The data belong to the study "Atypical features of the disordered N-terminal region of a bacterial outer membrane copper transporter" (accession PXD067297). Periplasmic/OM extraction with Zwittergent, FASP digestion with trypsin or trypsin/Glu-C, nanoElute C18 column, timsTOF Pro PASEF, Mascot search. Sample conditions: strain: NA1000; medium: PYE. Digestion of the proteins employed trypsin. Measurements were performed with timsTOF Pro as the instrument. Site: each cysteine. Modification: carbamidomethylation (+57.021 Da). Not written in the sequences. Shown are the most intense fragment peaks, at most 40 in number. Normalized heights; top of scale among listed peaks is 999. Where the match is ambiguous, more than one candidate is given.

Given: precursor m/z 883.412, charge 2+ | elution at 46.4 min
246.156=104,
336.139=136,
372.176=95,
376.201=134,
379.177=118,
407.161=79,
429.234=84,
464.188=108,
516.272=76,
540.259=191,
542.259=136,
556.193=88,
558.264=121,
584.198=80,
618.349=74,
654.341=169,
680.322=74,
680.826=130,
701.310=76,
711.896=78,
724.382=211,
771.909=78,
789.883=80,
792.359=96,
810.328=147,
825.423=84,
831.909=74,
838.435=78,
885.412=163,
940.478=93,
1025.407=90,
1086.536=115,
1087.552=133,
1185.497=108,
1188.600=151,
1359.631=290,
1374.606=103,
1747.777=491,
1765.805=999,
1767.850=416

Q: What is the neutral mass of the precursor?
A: 1764.809 Da, from (m/z − 1.00728) × 2.

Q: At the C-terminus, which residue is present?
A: R (arginine).

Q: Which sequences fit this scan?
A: MGFAGDTFNTAIYMAR
Estimated confidence: probable, 90%

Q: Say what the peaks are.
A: y2 = 246.156, b3 = 336.139, b5 = 464.188, y4 = 540.259, y12++ = 680.322, y6 = 724.382, y7 = 825.423, b10-NH3 = 1025.407, y9 = 1086.536, y12 = 1359.631, precursor = 1765.805

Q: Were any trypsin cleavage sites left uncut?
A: No missed cleavages.

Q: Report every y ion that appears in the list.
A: y2, y4, y6, y7, y9 and y12.